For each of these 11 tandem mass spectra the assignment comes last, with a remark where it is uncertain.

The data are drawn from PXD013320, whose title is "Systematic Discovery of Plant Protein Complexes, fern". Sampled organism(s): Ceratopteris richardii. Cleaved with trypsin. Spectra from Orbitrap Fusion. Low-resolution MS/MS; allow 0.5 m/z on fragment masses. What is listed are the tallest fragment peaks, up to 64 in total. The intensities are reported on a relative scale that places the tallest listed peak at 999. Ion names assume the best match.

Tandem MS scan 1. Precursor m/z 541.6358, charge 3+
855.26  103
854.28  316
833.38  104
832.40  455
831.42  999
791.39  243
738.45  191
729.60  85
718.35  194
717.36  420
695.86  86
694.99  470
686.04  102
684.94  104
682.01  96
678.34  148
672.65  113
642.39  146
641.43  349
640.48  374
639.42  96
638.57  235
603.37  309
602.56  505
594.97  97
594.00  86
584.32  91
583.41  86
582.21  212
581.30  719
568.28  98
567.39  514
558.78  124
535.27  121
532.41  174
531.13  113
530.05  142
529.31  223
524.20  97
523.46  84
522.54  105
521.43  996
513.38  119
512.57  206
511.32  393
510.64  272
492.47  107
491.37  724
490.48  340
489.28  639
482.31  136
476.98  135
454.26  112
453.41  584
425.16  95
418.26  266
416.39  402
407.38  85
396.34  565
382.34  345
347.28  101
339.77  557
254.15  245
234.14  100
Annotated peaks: -
Potential peptides: not identified

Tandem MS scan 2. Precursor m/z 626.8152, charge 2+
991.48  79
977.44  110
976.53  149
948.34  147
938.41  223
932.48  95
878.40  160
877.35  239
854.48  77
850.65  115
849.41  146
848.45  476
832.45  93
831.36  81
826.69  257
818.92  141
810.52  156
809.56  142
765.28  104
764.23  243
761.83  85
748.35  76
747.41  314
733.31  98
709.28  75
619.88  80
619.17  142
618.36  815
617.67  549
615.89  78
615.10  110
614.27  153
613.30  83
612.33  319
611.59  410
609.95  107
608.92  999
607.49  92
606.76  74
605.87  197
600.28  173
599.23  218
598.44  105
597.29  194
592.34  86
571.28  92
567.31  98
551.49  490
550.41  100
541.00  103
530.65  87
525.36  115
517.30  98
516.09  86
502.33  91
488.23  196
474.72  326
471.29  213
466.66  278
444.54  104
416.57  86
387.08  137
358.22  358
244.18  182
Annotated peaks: y(2) +PK at 244.18; y(3) +N at 358.22; y(4) +I at 471.29; y(5) +F at 618.36; y(6) +E at 747.41; y(7) +T at 848.45; y(9) +GA at 976.53; b(4)-H2O at 387.08; b(5)-H2O at 488.23; b(8)-H2O at 877.35; b(9)-H2O at 991.48; parent-H2O++ at 617.67; y(5) isotope at 619.17; y(6) isotope at 748.35; y(7) isotope at 849.41; b(8)-H2O isotope at 878.40; y(9) isotope at 977.44
Potential peptides:
* EFGATEFINPK (prob. 99%)

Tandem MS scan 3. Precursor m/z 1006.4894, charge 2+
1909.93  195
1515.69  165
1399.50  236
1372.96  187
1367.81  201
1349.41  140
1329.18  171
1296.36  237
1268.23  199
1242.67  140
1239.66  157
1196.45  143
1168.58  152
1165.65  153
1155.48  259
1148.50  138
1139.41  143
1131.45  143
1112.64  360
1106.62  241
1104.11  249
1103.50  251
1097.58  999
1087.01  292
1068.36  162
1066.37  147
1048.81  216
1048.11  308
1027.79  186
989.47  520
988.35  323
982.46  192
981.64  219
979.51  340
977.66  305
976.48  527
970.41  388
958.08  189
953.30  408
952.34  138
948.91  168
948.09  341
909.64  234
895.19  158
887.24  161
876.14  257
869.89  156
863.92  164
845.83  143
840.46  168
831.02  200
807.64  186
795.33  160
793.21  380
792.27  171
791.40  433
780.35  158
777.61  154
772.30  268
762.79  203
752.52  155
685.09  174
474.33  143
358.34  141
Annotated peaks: -
Potential peptides: unidentified

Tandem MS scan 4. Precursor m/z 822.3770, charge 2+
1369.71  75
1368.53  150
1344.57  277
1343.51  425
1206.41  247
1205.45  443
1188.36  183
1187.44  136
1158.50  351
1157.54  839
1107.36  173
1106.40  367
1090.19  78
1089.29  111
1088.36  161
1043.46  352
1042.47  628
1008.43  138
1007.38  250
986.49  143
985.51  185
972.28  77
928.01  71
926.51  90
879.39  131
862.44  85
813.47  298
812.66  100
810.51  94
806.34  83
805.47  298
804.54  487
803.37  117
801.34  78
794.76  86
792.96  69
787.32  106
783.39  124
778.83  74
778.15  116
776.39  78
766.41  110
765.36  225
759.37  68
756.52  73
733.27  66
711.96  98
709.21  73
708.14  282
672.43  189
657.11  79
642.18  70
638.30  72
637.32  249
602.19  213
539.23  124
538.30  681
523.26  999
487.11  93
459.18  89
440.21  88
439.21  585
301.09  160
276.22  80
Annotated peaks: -
Potential peptides: no peptide assigned

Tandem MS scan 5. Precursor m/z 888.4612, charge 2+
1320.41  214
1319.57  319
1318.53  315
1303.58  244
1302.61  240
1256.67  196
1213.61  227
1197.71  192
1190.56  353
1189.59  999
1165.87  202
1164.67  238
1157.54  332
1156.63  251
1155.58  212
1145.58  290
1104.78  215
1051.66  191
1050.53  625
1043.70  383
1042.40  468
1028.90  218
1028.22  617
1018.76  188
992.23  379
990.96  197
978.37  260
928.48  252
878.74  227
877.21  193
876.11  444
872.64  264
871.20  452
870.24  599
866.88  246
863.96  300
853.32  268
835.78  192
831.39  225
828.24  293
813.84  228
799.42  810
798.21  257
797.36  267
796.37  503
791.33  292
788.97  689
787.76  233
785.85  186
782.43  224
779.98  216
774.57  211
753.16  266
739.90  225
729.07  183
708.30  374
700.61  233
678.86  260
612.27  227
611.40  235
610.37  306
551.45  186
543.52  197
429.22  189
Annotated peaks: y(7) at 799.42; y(8) +E at 928.48; y(9) +N at 1042.40; y(10) +F at 1189.59; y(11) +L at 1302.61; y(7)-NH3 at 782.43; b(8)-NH3 at 831.39; y(10) isotope at 1190.56; y(11) isotope at 1303.58
Potential peptides:
* TAISTLFNEPEGELVR (prob. 85%)
* other (prob. 15%)

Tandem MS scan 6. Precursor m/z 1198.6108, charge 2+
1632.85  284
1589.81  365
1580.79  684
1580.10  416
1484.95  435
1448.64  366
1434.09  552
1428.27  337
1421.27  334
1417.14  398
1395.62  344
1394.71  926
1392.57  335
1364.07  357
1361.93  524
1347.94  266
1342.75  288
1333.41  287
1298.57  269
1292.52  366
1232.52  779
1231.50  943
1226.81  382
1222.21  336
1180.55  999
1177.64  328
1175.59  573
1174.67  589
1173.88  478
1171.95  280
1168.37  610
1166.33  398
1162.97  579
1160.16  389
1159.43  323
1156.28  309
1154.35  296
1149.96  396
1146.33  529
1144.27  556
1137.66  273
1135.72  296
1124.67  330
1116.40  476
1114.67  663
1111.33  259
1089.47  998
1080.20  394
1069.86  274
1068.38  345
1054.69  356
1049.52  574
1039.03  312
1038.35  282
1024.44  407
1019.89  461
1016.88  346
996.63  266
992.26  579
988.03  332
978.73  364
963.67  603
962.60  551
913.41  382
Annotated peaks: -
Potential peptides: unknown

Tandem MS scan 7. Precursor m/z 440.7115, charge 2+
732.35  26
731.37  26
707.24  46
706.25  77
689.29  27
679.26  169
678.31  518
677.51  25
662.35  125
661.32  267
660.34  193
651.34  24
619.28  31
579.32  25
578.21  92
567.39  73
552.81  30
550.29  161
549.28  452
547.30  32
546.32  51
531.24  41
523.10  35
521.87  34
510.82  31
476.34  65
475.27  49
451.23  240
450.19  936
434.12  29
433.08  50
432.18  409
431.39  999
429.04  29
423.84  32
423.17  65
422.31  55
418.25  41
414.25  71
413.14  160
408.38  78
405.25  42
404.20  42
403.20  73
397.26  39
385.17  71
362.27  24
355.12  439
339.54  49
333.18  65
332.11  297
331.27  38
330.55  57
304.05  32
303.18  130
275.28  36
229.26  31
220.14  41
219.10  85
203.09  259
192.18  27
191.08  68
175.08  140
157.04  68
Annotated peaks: y(2) +QR at 303.18; y(3) +F at 450.19; y(4) +V at 549.28; y(5) +E at 678.31; b(2) +SD at 203.09; b(3) +E at 332.11; b(5) +VF at 578.21; b(6) +Q at 706.25; y(1)-H2O at 157.04; y(5)-H2O at 660.34; y(5)-NH3 at 661.32; b(4)-H2O at 413.14; b(6)-NH3 at 689.29; y(1) or a(2) at 175.08; parent-H2O++ at 431.39; y(3) isotope at 451.23; y(4) isotope at 550.29; b(5) isotope at 579.32; y(5)-NH3 isotope at 662.35; y(5) isotope at 679.26; b(6) isotope at 707.24
Potential peptides:
* SDEVFQR (prob. 95%)

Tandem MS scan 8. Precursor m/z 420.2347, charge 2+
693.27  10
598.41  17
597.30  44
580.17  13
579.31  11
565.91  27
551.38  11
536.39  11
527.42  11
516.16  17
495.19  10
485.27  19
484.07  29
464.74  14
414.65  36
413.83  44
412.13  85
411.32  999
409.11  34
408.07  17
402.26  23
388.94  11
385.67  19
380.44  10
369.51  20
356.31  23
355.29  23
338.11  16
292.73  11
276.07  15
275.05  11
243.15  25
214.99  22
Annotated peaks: y(3) +AHK at 355.29; y(4) +E at 484.07; y(5) +L at 597.30; b(2) +EI at 243.15; a(2) at 214.99; parent-H2O++ at 411.32; y(5) isotope at 598.41
Potential peptides:
* EILEAHK (prob. 50%)
* other (prob. 50%)

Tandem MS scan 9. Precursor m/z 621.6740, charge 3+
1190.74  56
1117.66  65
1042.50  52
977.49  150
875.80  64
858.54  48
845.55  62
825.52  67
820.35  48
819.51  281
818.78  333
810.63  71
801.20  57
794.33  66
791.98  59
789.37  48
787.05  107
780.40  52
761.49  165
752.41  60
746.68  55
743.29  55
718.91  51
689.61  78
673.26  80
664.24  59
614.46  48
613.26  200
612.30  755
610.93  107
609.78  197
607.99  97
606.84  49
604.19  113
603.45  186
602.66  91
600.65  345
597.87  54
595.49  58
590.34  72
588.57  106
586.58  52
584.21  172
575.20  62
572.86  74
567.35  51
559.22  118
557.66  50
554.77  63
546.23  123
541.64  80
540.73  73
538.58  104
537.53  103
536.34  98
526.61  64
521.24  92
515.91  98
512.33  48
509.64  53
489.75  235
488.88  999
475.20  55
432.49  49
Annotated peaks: y(4) at 536.34; y(5) +H at 673.26; y(9) at 1117.66; y(9)++ at 559.22; y(12)++ +YIK at 761.49; y(13)++ +D at 818.78; y(14)+++ +L at 584.21; b(9)++ at 546.23; b(10) +V at 1190.74; b(7)-H2O at 825.52; b(9)-H2O++ at 537.53
Potential peptides:
* LLDYIKPTFVHIM[Oxidation]EK (prob. 80%)
* other (prob. 20%)

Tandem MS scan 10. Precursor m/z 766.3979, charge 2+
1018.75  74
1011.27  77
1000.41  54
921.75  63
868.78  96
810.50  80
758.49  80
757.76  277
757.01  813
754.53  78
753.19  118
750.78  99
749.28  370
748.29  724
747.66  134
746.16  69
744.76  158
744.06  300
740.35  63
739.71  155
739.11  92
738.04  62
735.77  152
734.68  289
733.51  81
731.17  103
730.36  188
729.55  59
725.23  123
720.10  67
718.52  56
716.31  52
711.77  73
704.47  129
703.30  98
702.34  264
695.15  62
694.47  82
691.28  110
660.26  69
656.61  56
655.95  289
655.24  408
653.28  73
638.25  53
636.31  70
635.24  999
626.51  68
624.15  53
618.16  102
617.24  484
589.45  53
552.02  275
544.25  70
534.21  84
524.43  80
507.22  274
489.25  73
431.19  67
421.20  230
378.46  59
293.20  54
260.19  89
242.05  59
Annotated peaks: -
Potential peptides: no confident match

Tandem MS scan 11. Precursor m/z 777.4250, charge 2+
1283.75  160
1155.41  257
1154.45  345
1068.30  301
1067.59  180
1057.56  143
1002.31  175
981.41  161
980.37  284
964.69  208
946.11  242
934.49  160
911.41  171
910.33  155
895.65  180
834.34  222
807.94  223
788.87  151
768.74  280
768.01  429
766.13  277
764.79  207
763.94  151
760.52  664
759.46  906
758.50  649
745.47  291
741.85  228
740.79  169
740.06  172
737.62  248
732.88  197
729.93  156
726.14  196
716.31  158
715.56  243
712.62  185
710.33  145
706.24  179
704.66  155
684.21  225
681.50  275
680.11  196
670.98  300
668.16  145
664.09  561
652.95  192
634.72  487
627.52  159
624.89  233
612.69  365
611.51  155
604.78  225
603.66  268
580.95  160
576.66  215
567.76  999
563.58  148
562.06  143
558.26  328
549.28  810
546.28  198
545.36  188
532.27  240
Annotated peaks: -
Potential peptides: no peptide assigned